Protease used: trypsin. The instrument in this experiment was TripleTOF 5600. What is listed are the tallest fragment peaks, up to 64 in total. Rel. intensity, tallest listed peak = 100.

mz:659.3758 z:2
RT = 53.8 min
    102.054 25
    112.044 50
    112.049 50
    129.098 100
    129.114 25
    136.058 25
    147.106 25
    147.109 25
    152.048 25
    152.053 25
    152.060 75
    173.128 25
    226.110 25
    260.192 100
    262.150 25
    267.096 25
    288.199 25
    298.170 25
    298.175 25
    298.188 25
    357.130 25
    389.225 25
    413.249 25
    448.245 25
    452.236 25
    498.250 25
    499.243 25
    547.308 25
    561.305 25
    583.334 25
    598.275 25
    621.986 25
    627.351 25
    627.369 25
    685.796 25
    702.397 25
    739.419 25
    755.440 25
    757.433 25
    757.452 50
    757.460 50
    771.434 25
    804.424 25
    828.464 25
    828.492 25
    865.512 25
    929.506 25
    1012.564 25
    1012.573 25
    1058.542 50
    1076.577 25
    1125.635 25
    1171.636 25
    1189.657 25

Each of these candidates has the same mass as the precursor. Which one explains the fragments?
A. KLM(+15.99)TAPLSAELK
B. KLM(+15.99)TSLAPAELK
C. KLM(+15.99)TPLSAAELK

(A)
How many b and y ions does each candidate match? 12 for A, 8 for B and 8 for C.

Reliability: 99%
Assignments:
m/z 260.192: y2
m/z 757.452: y7
m/z 1058.542: b10
m/z 102.054: Imm-E
m/z 298.175: internal PLS
m/z 389.225: b3
m/z 547.308: y5
m/z 561.305: b5
m/z 771.434: b7
m/z 828.492: y8
m/z 865.512: b9-CH4SO
m/z 929.506: b9
m/z 1012.564: y10-CH4SO
m/z 1076.577: y10
m/z 1171.636: b11
m/z 1189.657: y11